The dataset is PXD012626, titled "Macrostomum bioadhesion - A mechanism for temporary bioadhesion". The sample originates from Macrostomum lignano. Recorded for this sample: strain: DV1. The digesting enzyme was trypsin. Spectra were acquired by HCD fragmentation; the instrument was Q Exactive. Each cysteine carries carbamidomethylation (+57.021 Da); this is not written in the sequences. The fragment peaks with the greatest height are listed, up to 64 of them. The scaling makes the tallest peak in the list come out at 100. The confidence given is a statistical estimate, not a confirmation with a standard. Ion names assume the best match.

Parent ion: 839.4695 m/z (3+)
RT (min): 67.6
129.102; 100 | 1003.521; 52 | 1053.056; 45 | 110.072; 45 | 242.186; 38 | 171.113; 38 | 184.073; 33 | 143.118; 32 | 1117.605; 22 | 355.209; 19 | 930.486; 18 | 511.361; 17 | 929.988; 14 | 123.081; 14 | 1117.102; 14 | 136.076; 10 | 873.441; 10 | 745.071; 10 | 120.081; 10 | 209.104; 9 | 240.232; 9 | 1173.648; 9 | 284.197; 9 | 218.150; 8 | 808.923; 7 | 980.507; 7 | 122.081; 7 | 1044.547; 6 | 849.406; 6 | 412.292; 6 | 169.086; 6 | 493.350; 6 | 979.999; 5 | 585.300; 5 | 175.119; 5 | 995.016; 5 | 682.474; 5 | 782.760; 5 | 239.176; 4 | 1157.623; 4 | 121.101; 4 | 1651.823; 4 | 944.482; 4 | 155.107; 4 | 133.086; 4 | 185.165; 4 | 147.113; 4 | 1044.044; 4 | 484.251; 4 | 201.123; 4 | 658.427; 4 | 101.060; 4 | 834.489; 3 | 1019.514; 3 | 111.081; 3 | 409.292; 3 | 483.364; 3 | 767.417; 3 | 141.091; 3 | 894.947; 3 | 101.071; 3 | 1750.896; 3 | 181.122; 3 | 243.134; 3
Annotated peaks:
imm. H	110.072
imm. F	120.081
y1-H2O	129.102
imm. Y	136.076
a2	143.118
y1	147.113
b2	171.113
y2-NH3	201.123
int HA	209.104
y2	218.150
int LK	242.186
int LE	243.134
b3	284.197
y3	355.209
b4	412.292
a5	483.364
y4	484.251
b5-H2O	493.350
b5	511.361
y5	585.300
b6	658.427
y19+++	745.071
y20+++	782.760
y14++	808.923
b15++	834.489
y7	849.406
y15++	873.441
y16++	929.988
y16++ iso1	930.486
y17-NH3++	995.016
y17++	1003.521
y9	1019.514
y18-H2O++	1044.044
y18-NH3++	1044.547
y18++	1053.056
y19++	1117.102
y19++ iso1	1117.605
y20++	1173.648
ID: AVLKVFLENVIRDAVTYTEHAK, confident, 99%
PTMs: none; Monoisotopic mass: 2515.3799 Da; Intensity explained: 80%; Bond coverage: 14 of 21; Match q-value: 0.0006; Neutral mass: 2515.387 Da; Residues the ladder does not order: A1-V2, N9-D13, A14-V15, T16-Y17